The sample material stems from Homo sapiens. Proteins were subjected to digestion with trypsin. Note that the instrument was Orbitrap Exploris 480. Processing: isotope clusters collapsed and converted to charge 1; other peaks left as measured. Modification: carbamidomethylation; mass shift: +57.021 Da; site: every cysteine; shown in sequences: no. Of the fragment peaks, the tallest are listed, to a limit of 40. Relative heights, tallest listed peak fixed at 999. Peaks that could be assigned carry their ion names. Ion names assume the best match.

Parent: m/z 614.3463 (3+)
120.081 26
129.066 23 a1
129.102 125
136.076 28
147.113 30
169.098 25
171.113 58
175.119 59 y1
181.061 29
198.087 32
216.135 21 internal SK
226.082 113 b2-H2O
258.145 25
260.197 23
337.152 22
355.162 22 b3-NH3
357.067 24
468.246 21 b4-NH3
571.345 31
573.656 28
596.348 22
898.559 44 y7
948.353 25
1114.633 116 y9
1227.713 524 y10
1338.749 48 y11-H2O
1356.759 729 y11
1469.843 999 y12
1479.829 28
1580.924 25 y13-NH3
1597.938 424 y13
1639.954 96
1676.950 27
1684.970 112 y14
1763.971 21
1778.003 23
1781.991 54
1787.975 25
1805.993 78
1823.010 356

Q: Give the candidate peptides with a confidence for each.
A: [+42.0106]-NSKIEISELNRVIQR [good]

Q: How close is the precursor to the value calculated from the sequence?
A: A theoretical m/z of 614.3462 puts the error at +0.2 ppm.